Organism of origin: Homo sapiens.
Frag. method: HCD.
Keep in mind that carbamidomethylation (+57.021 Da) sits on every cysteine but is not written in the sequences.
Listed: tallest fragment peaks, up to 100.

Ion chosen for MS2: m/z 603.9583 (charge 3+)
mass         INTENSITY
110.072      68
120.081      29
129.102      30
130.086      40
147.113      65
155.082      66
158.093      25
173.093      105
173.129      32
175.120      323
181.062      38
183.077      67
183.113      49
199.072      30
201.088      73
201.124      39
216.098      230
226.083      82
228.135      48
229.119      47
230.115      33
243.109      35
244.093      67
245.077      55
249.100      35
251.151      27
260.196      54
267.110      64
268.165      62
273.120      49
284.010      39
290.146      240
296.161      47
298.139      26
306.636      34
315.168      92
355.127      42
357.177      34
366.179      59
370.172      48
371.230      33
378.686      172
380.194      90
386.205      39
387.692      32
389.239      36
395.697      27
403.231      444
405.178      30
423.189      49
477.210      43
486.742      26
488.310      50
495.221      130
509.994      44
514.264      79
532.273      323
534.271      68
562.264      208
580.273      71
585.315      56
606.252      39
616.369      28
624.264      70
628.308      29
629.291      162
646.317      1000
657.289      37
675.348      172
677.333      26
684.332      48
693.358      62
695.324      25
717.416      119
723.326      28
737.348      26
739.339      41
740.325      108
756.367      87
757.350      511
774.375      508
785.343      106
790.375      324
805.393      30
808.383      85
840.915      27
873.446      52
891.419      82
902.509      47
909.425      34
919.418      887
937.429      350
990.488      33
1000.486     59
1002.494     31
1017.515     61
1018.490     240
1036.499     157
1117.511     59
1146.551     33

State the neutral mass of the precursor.
1808.853 Da, obtained as 3 × (m/z − 1.00728).

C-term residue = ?
It is arginine (R).

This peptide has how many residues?
Number of residues: 15.

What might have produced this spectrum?
EAIEHIDEVQNEIDR, very strong, 99%

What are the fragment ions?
[(175.12, "y1"), (290.15, "y2"), (403.23, "y3"), (532.27, "y4"), (646.32, "y5"), (774.38, "y6"), (387.69, "y6 2+"), (873.45, "y7"), (1002.49, "y8"), (1117.51, "y9"), (684.33, "y11 2+"), (805.39, "y13 2+"), (840.92, "y14 2+"), (201.09, "b2"), (580.27, "b5"), (693.36, "b6"), (808.38, "b7"), (937.43, "b8"), (1036.50, "b9"), (158.09, "y1-NH3"), (273.12, "y2-NH3"), (386.21, "y3-NH3"), (514.26, "y4-H2O"), (628.31, "y5-H2O"), (629.29, "y5-NH3"), (756.37, "y6-H2O"), (757.35, "y6-NH3"), (378.69, "y6-H2O 2+"), (183.08, "b2-H2O"), (296.16, "b3-H2O"), (562.26, "b5-H2O"), (675.35, "b6-H2O"), (790.38, "b7-H2O"), (919.42, "b8-H2O"), (1018.49, "b9-H2O"), (1146.55, "b10-H2O"), (695.32, "b12-H2O 2+"), (173.09, "a2"), (201.12, "int ID-CO"), (216.10, "int NE-CO"), (226.08, "int NE-H2O"), (228.14, "int VQ"), (229.12, "int ID"), (243.11, "int QN"), (244.09, "int NE"), (245.08, "int DE"), (249.10, "int EH-H2O"), (251.15, "int HI"), (267.11, "int EH"), (357.18, "int EVQ"), (366.18, "int HID"), (380.19, "int IEH"), (495.22, "int EHID"), (110.07, "immonium H")]

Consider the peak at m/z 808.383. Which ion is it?
The signal at m/z 808.383 corresponds to b7, namely the first 7 residues (EAIEHID), charge 1+.

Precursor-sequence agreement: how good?
Calculated m/z: 603.9586; error: -0.6 ppm.